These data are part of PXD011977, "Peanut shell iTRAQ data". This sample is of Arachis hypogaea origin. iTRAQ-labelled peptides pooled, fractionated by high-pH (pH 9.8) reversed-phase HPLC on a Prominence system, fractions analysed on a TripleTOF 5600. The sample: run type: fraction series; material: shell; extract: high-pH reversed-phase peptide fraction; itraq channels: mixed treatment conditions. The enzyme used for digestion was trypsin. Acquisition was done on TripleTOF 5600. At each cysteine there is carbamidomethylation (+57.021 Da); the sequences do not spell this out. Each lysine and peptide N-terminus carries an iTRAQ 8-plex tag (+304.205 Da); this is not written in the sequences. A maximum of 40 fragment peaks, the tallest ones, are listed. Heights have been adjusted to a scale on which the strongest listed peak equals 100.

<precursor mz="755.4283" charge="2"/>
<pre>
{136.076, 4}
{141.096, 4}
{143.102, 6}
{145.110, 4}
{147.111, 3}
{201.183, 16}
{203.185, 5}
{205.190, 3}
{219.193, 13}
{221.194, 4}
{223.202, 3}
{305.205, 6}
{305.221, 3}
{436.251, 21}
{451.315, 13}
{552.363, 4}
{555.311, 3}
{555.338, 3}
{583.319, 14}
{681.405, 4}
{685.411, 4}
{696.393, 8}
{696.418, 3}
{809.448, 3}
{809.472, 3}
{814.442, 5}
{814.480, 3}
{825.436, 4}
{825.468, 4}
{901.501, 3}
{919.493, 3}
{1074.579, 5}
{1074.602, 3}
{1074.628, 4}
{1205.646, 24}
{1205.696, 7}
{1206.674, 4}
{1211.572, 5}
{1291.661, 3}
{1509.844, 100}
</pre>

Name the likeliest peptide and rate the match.
MFIESFK, 0.98

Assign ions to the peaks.
  451.315 y1
  685.411 y3
  814.442 y4
  1074.602 y6
  436.251 b1
  583.319 b2
  696.418 b3
  825.436 b4
  555.338 a2
  1509.844 precursor

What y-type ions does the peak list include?
y1, y3, y4 and y6.